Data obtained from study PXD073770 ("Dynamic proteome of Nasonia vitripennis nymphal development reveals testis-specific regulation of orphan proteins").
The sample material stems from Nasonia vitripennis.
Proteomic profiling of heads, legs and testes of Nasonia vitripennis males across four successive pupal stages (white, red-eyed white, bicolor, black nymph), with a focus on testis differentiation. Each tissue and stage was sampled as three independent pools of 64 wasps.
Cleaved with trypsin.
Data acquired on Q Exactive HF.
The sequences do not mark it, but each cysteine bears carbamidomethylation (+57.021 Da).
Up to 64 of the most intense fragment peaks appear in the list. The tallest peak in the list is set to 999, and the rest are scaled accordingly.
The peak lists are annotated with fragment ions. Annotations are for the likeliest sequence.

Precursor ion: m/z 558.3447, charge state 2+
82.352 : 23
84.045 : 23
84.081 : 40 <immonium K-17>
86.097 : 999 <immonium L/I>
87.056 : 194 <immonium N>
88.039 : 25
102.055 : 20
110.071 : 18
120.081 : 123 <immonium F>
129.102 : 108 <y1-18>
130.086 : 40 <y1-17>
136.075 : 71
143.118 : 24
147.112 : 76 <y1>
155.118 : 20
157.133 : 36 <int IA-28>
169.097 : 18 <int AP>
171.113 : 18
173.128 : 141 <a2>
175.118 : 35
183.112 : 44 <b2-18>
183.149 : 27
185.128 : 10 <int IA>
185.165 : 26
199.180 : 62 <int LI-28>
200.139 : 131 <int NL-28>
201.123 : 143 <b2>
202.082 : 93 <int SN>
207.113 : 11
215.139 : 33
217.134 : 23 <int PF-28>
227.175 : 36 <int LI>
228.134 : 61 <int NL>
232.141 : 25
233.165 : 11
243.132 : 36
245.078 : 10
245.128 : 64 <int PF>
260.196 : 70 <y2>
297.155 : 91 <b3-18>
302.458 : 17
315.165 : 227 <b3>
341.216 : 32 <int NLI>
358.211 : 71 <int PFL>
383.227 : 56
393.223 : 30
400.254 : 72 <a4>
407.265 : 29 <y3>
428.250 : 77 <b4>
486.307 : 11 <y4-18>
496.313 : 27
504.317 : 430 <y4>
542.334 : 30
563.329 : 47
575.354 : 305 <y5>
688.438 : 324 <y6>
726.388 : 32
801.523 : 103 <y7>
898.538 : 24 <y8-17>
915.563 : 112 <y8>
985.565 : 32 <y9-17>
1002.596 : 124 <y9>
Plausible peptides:
1. ISNLIAPFLK - 99%
Theoretical neutral mass: 1114.6750 Da
Share of listed intensity explained: 87%
Bonds covered: 9 of 9
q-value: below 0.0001
Source protein: Uncharacterized protein (100117581, A0A7M7IUW7)
Position in protein: 150-159
Taxon: Nasonia vitripennis
Order taken from the database: none